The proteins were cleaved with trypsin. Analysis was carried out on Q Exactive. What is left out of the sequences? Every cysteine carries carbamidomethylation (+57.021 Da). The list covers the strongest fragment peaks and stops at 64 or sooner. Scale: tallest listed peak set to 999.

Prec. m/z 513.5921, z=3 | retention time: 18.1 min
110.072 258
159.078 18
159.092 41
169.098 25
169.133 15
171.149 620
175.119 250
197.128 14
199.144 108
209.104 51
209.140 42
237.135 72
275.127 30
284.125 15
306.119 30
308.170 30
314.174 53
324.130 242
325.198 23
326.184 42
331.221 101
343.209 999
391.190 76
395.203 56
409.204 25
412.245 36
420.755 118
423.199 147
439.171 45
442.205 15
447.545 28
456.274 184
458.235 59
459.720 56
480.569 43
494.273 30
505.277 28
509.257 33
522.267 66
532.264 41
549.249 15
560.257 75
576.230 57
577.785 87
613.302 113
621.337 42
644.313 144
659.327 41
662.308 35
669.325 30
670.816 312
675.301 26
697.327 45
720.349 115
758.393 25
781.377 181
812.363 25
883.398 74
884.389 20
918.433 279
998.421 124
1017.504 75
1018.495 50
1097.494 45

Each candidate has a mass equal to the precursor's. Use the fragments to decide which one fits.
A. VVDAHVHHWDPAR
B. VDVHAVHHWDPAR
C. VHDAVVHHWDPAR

Answer: A
Matching the b and y ions to the spectrum gives 19 for A, 16 for B and 16 for C.

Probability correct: 0.99
Annotation: 343.209 = y3 | 171.149 = a2 | 670.816 = y11^2 | 918.433 = y7 | 110.072 = imm. H | 175.119 = y1 | 324.130 = DAH internal | 781.377 = y6 | 423.199 = VDAH internal | 644.313 = y5 | 720.349 = y12^2 | 613.302 = y10^2 | 199.144 = b2 | 577.785 = y9^2 | 391.190 = y6^2 | 1017.504 = y8 | 237.135 = HV internal | 522.267 = b5 | 458.235 = y4 | 576.230 = HHWD internal | 459.720 = y7^2 | 314.174 = b3 | 209.104 = AH internal | 439.171 = HWD internal | 480.569 = y12^3 | 326.184 = y3-NH3 | 209.140 = HV-CO internal | 621.337 = b6 | 532.264 = b9-H2O^2 | 159.092 = imm. W | 662.308 = y11-NH3^2 | 509.257 = y8^2 | 494.273 = a5 | 275.127 = HH internal | 308.170 = AHV internal | 447.545 = y11^3 | 409.204 = y10^3 | 758.393 = b7 | 169.098 = PA internal | 325.198 = y3-H2O | 284.125 = DPA internal